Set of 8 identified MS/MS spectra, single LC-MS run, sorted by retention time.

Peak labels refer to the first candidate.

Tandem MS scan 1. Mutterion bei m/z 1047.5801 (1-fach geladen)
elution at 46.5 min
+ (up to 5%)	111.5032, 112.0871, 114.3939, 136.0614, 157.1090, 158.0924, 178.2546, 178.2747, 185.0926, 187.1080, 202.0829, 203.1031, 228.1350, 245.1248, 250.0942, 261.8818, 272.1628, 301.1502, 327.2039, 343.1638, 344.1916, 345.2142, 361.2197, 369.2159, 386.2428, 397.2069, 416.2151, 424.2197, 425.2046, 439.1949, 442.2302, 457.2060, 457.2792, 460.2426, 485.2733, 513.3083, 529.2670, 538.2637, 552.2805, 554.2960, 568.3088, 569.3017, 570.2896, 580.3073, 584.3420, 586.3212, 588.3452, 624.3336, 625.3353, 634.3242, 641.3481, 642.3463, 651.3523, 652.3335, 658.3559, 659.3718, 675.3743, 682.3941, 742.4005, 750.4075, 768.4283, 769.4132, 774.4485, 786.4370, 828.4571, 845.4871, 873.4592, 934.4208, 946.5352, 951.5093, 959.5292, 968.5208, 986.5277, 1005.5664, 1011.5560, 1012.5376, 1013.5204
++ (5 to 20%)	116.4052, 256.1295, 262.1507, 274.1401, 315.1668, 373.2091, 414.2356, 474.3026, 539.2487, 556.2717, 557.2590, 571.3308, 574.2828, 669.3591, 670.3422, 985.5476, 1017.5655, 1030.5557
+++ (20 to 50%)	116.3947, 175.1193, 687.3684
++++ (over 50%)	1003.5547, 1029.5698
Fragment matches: 175.1193 y1 +R | 262.1507 y2 +S | 361.2197 y3 +V | 474.3026 y4 +I | 946.5352 y9 | 416.2151 b4 | 574.2828 b6 +GT | 687.3684 b7 +I | 786.4370 b8 +V | 873.4592 b9 +S | 157.1090 y1-H2O | 556.2717 b6-H2O | 557.2590 b6-NH3 | 669.3591 b7-H2O | 670.3422 b7-NH3 | 768.4283 b8-H2O | 769.4132 b8-NH3 | 659.3718 a7 | 1029.5698 prec-H2O | 1030.5557 prec-NH3 | 272.1628 internal-LGT | 315.1668 internal-NSL | 112.0871 R-NH3 immonium
Proposed sequence: TNSLGTIVSR - 99%
Calculated monoisotopic mass: 1046.5720 Da; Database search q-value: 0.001; Protein: Contactin-3 (CNTN3, Q9P232); Precursor neutral mass: 1046.573 Da

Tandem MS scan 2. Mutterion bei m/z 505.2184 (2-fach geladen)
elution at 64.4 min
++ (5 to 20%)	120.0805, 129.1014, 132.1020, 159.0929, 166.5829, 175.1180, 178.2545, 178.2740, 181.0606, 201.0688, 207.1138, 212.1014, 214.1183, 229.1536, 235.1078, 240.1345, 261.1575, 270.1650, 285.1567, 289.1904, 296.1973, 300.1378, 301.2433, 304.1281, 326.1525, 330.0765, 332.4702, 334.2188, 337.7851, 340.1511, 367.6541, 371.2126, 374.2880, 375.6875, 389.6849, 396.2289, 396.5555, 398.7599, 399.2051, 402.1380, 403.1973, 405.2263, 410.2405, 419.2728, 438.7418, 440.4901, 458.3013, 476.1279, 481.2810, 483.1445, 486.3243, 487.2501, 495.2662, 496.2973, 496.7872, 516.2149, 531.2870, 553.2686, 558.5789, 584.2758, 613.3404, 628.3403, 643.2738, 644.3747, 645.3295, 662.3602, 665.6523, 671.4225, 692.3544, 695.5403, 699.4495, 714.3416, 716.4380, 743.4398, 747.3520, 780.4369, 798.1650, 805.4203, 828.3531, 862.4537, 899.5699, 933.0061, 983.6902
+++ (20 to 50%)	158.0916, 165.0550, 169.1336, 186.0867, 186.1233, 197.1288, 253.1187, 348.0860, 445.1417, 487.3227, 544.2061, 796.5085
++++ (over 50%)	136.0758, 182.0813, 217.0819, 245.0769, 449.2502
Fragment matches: 182.0813 y1 +Y | 253.1187 y2 +A | 662.3602 y6 | 245.0769 b2 +DE | 348.0860 b3 +C | 445.1417 b4 +P | 544.2061 b5 +V | 643.2738 b6 +V | 828.3531 b8 +NA | 235.1078 y2-H2O | 645.3295 y6-NH3 | 330.0765 b3-H2O | 217.0819 a2 | 516.2149 a5 | 285.1567 internal-VNA | 296.1973 internal-PVV | 300.1378 internal-CPV | 399.2051 internal-CPVV | 410.2405 internal-PVVN | 136.0758 Y immonium
Proposed sequence: DECPVVNAY - 99%
Calculated monoisotopic mass: 1008.4222 Da; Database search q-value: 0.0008; Protein: Condensin complex subunit 3 (NCAPG, Q9BPX3); Precursor neutral mass: 1008.422 Da

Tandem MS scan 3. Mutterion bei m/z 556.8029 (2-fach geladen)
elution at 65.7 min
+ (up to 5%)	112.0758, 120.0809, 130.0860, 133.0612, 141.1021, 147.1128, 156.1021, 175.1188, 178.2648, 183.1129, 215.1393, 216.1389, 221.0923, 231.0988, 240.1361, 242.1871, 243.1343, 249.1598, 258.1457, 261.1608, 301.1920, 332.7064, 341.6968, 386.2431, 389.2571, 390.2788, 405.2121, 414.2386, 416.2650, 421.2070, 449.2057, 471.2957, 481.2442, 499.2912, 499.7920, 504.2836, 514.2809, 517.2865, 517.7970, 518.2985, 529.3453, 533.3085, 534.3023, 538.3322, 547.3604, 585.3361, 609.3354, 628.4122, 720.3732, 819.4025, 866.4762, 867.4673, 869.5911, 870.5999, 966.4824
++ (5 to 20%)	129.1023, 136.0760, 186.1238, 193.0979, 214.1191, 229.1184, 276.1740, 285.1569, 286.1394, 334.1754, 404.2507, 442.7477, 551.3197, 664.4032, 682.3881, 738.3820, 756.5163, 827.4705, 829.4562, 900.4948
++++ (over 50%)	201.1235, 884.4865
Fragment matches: 147.1128 y1 +K | 404.2507 y3 +KE | 551.3197 y4 +F | 664.4032 y5 +I | 332.7064 y5++ | 827.4705 y6 +Y | 414.2386 y6++ | 884.4865 y7 +G | 442.7477 y7++ | 499.2912 y8++ +I | 229.1184 b2 +DI | 286.1394 b3 +G | 449.2057 b4 +Y | 966.4824 b8 | 129.1023 y1-H2O | 130.0860 y1-NH3 | 386.2431 y3-H2O | 533.3085 y4-H2O | 866.4762 y7-H2O | 867.4673 y7-NH3 | 201.1235 a2 | 258.1457 a3 | 421.2070 a4 | 193.0979 internal-GY-CO | 221.0923 internal-GY | 261.1608 internal-IF | 334.1754 internal-IGY | 389.2571 internal-IFK | 405.2121 internal-FKE | 481.2442 internal-GYIF | 518.2985 internal-IFKE | 120.0809 F immonium | 136.0760 Y immonium | 499.7920 y8++ 13C
Proposed sequence: DIGYIFKEK - 99%
Calculated monoisotopic mass: 1111.5914 Da; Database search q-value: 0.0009; Protein: Retinoblastoma-associated protein (RB1, P06400); Precursor neutral mass: 1111.591 Da
Probable second peptide in the scan: ELIKVLIQR, 2+, precursor 556.36. Ions: 175.1188 y1 | 243.1343 b2 | 416.2650 y3 | 529.3453 y4 | 628.4122 y5 | 869.5911 y7

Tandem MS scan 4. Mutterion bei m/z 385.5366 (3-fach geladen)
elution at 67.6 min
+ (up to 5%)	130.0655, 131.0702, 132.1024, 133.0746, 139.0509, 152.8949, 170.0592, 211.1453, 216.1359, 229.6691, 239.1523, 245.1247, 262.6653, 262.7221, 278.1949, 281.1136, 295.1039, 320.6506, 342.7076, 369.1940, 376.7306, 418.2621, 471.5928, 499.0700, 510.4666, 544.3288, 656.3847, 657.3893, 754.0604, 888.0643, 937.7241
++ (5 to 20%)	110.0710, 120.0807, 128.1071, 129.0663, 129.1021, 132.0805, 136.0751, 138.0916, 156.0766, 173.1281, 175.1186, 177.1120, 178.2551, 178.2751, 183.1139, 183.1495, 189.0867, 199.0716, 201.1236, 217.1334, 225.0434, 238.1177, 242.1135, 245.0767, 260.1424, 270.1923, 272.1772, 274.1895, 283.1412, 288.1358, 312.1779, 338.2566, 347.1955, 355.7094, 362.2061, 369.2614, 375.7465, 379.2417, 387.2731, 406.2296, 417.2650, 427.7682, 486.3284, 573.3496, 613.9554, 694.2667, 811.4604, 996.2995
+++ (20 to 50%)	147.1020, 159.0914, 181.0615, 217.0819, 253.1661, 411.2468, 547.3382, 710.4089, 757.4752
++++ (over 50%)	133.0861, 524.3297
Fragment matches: 156.0766 y1 +H | 312.1779 y2 +R | 411.2468 y3 +V | 524.3297 y4 +L | 262.6653 y4++ | 710.4089 y5 +W | 355.7094 y5++ | 811.4604 y6 +T | 406.2296 y6++ | 245.0767 b2 +DE | 347.1955 y5-NH3++ | 217.0819 a2 | 369.2614 internal-LVR | 110.0710 H immonium | 159.0914 W immonium
Proposed sequence: DEVTWLVRH - 99%
Calculated monoisotopic mass: 1153.5880 Da; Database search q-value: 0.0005; Protein: Nck-associated protein 1-like (NCKAP1L, P55160); Precursor neutral mass: 1153.588 Da

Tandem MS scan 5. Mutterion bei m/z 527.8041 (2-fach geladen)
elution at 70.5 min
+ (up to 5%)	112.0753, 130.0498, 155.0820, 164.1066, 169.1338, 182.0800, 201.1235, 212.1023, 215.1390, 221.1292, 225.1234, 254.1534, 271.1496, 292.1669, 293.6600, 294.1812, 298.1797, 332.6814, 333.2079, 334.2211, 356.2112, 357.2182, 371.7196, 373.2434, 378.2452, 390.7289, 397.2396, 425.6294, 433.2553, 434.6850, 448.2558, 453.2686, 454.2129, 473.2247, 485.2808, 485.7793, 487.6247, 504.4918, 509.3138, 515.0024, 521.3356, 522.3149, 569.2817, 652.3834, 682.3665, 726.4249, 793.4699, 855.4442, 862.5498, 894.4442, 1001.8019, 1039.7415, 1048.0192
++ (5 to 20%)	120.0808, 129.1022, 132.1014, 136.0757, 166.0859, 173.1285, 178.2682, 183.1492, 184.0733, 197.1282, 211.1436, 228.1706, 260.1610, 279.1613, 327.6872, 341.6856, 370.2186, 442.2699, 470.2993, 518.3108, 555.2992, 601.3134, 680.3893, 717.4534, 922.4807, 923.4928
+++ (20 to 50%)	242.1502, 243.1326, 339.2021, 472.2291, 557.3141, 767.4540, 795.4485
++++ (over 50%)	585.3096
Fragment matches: 132.1014 y1 +L | 260.1610 y2 +Q | 373.2434 y3 +L | 470.2993 y4 +P | 271.1496 b2 +NR | 472.2291 b4 +NS | 585.3096 b5 +I | 682.3665 b6 +P | 341.6856 b6++ | 795.4485 b7 +L | 923.4928 b8 +Q | 242.1502 y2-H2O | 243.1326 y2-NH3 | 356.2112 y3-NH3 | 453.2686 y4-NH3 | 454.2129 b4-H2O | 332.6814 b6-H2O++ | 557.3141 a5 | 767.4540 a7 | 339.2021 internal-PLQ
Proposed sequence: NRNSIPLQL - 99%
Calculated monoisotopic mass: 1053.5931 Da; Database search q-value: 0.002; Protein: F-box/LRR-repeat protein 6 (FBXL6, Q8N531); Precursor neutral mass: 1053.594 Da

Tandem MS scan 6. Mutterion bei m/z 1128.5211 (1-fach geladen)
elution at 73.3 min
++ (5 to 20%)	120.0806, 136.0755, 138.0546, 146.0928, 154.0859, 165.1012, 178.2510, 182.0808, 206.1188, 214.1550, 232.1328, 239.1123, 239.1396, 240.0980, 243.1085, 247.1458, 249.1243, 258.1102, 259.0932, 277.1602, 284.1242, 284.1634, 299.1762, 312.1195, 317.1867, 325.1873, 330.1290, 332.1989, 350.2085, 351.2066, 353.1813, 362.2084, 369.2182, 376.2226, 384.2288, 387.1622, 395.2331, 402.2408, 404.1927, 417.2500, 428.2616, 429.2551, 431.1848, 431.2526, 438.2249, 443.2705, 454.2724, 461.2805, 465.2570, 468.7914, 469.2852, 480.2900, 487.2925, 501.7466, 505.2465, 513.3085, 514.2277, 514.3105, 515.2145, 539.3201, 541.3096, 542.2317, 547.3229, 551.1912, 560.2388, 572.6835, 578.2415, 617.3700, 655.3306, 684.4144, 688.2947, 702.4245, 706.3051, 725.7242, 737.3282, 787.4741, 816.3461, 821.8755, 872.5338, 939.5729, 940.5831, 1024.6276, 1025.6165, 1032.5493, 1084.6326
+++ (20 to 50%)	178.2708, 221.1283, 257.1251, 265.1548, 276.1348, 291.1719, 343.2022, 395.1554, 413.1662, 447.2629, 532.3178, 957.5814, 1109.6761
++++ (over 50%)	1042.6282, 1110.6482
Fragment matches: 182.0808 y1 +Y | 259.0932 b2 +EE | 330.1290 b3 +A | 431.1848 b4 +T | 578.2415 b5 +F | 706.3051 b6 +Q | 413.1662 b4-H2O | 560.2388 b5-H2O | 688.2947 b6-H2O | 816.3461 b7-H2O | 120.0806 F immonium | 136.0755 Y immonium
Proposed sequence: EEATFQQIY - 90%
Calculated monoisotopic mass: 1127.5135 Da; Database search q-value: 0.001; Protein: Origin recognition complex subunit 1 (ORC1, Q13415); Precursor neutral mass: 1127.514 Da

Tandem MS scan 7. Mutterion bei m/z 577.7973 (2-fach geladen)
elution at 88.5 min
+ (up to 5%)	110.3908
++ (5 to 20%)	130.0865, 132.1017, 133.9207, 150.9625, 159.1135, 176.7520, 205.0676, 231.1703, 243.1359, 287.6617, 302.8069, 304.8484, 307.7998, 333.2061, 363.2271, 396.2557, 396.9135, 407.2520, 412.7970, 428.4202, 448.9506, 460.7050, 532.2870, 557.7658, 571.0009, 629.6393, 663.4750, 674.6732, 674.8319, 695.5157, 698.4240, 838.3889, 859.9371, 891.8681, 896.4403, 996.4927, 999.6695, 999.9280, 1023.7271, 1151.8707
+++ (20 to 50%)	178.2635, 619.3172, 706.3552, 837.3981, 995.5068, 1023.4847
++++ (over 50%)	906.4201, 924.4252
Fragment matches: 132.1017 y1 +L | 231.1703 y2 +V | 532.2870 b4 | 619.3172 b5 +S | 706.3552 b6 +S | 837.3981 b7 +M | 924.4252 b8 +S | 1023.4847 b9 +V | 906.4201 b8-H2O
Proposed sequence: DRFLSSMSVL - 99%
Calculated monoisotopic mass: 1153.5801 Da; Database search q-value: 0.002; Protein: Cyclin-A2 (CCNA2, P20248); Precursor neutral mass: 1153.580 Da

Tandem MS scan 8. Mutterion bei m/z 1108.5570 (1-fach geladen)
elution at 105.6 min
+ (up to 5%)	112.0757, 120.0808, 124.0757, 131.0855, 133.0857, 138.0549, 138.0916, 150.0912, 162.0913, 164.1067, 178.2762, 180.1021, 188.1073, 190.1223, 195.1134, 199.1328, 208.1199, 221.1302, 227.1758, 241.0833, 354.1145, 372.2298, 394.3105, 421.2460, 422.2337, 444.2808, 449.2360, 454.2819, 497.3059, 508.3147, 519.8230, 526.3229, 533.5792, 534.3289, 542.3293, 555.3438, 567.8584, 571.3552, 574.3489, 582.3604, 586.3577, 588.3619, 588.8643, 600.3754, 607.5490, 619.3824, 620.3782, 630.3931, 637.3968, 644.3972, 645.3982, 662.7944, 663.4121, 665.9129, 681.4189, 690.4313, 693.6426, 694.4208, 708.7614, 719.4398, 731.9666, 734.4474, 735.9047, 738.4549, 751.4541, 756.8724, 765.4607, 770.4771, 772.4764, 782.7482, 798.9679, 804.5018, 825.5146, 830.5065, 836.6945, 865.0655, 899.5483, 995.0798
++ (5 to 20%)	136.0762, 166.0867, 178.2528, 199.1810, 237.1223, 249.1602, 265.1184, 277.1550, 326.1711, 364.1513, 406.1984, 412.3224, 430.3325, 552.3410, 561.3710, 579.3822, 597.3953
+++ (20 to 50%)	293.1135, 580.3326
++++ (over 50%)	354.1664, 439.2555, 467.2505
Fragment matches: 166.0867 y1 +F | 237.1223 y2 +A | 241.0833 b2 +(-17.03)-QE | 354.1664 b3 +L | 467.2505 b4 +L | 580.3326 b5 +I | 449.2360 b4-H2O | 326.1711 a3 | 439.2555 a4 | 552.3410 a5 | 199.1810 internal-LL-CO | 227.1758 internal-LL | 249.1602 internal-IY-CO | 265.1184 internal-YE-CO | 277.1550 internal-IY | 293.1135 internal-YE | 364.1513 internal-YEA | 406.1984 internal-IYE | 120.0808 F immonium | 136.0762 Y immonium
Proposed sequence: (-17.03)-QELLIYEAF - 99%
Calculated monoisotopic mass: 1107.5488 Da; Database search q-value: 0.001; Protein: Cleavage and polyadenylation specificity factor subunit 1 (CPSF1, Q10570); Precursor neutral mass: 1107.550 Da

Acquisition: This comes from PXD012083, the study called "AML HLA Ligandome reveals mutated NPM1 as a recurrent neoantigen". The sample originates from Homo sapiens. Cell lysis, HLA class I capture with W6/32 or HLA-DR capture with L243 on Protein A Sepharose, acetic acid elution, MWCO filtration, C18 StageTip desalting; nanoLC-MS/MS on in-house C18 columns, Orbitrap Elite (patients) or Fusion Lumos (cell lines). Sample conditions: clinical group: acute myeloid leukemia; extract: HLA-bound peptides (immunoprecipitation). Protease treatment was omitted before the peptides were measured. MS2 fragmentation method: HCD.